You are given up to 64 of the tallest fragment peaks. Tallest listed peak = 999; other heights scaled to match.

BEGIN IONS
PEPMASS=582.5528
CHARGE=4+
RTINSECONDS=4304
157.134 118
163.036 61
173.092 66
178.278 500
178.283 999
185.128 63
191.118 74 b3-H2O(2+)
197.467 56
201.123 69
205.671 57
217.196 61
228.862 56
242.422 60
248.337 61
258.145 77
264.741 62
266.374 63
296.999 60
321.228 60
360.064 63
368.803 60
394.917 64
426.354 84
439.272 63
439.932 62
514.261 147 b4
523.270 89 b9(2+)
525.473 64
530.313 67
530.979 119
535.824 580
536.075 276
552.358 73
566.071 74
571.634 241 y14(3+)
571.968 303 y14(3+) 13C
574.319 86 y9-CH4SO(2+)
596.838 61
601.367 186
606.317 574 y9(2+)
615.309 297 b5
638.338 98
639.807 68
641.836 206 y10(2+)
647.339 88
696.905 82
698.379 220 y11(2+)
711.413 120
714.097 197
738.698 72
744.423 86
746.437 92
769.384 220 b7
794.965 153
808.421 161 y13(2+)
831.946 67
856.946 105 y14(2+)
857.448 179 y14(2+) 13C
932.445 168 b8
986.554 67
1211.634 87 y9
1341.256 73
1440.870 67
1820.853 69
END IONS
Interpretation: RLEDTPGYLAPM(+15.99)LYFHFIK
How sure: 90%
Mods: oxidation on M12 | Molecular formula: C111H163N25O28S | Precursor error: +0.0 ppm | Share of listed intensity explained: 35% | Protein match: Uncharacterized protein YprB (yprB, P50837) | Location: 227-245 | Organism: Bacillus subtilis

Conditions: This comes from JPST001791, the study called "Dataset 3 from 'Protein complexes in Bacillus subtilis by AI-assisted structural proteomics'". The sample was sourced from Bacillus subtilis subsp. subtilis str. 168. Recorded for this sample: strain: 168; material: cells, soluble proteome; treatment: in-cell crosslinking with DSSO; extract: crosslinked peptides enriched by cation exchange and size exclusion chromatography. Proteins were cut into peptides with trypsin. The spectra were recorded on Orbitrap Fusion Lumos.